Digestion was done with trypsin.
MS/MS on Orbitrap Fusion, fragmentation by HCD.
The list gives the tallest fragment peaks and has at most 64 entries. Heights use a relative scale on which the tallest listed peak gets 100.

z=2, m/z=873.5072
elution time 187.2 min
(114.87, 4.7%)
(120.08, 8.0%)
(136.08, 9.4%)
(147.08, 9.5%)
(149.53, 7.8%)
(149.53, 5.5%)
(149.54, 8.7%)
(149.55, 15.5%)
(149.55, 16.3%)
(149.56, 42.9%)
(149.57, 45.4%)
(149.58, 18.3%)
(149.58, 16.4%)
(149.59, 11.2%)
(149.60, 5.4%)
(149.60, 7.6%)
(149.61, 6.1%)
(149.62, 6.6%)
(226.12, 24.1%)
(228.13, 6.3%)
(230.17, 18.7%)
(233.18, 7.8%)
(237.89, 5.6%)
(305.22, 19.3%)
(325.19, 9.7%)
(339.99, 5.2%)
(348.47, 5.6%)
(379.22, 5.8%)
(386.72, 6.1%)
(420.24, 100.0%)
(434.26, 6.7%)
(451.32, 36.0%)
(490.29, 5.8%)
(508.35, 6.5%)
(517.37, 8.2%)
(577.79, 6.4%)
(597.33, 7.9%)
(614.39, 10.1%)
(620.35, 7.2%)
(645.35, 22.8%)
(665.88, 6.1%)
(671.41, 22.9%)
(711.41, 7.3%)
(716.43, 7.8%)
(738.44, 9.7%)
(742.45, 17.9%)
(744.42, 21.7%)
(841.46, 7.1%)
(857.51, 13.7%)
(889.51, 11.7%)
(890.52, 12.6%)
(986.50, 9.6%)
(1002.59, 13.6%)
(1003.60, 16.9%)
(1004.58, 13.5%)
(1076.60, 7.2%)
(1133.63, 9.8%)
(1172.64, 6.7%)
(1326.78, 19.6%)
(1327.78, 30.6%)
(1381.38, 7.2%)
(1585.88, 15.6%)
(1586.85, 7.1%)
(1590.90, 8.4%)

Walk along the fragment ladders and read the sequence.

For the precursor at m/z 873.5072 in charge state 2+, the neutral mass is 1745.000 Da.

y-ion ladder, read starting at the C-terminus, from H2O plus a proton (19.018):
y1 451.32: +432.30 = K(+304.21)
y2 614.39: +163.07 = Y
y3 671.41: +57.02 = G
y4 742.45: +71.04 = A
y5 889.51: +147.06 = F
y6 1002.59: +113.08 = L/I
y? 1326.78: +324.19 = a gap (residues unknown)
Last y -> MH+ (whole peptide): 419.23 = D with the terminal +304.21

b ions: N-terminus first, starting mass one proton (1.007):
b1 420.24: +419.23 = D with the terminal +304.21
b3 645.35: +225.11 = a gap that may be P + Q (this step gives no order)
b4 744.42: +99.07 = V
b5 857.51: +113.09 = L/I
b6 1004.58: +147.07 = F

Partial sequence: [+304.2071]-D{225.11}VLFAGYK[+304.2071]. Each L may be isoleucine.

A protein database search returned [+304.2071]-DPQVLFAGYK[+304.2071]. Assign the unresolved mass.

- PQ: calculated 225.111, observed 225.11
The whole peptide comes to 1745.001 Da, against 1745.000 measured.

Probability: 0.99
Explained peaks: 451.32 = y_1 | 614.39 = y_2 | 671.41 = y_3 | 742.45 = y_4 | 889.51 = y_5 | 1002.59 = y_6 | 1326.78 = y_9 | 420.24 = b_1 | 645.35 = b_3 | 744.42 = b_4 | 857.51 = b_5 | 1004.58 = b_6 | 716.43 = a_4 | 325.19 = int. PQV | 120.08 = immonium F | 136.08 = immonium Y | 305.22 = cleaved tag | 890.52 = y_5 isotope | 1003.60 = y_6 isotope | 1327.78 = y_9 isotope